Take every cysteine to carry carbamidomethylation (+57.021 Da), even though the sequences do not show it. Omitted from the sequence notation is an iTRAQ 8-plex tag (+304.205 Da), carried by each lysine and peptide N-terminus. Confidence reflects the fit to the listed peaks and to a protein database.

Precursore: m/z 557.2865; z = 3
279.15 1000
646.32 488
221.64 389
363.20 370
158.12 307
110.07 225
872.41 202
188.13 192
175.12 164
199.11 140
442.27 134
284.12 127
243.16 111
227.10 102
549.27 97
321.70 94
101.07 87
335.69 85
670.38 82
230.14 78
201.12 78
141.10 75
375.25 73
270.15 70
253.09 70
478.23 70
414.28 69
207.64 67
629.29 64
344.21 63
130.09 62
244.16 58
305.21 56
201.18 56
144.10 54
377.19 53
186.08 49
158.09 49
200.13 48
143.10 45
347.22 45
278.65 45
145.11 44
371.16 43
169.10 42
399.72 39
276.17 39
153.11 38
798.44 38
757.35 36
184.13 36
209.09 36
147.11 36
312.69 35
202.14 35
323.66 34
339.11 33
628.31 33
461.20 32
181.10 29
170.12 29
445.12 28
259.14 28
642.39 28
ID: HDLQPEPADSTR
Assignment confidence: almost certain, 99%
Chemical formula: C63[13C]7H112N21[15N]O25; Bond coverage: 10 of 11; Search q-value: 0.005; Neutral mass: 1668.838 Da; Order not fixed by the main ion series: P5-E6
Explained peaks: 175.12 y1, 276.17 y2, 363.20 y3, 478.23 y4, 549.27 y5, 646.32 y6, 323.66 y6++, 872.41 y8, 442.27 b1, 221.64 b1++, 279.15 b2++, 670.38 b3, 335.69 b3++, 798.44 b4, 399.72 b4++, 158.09 y1-NH3, 259.14 y2-NH3, 461.20 y4-NH3, 628.31 y6-H2O, 629.29 y6-NH3, 757.35 y7-H2O, 270.15 b2-H2O++, 414.28 a1, 642.39 a3, 141.10 PA-CO internal, 169.10 PA internal, 199.11 PE-CO internal, 209.09 PE-H2O internal, 227.10 PE internal, 284.12 PAD internal, 371.16 PADS internal, 101.07 imm(Q), 110.07 imm(H), 305.21 tag ion

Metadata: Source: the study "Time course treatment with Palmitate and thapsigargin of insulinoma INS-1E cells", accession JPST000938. Sample origin: Rattus rattus. The proteins had been digested by trypsin. Acquired on LTQ Orbitrap Velos with HCD.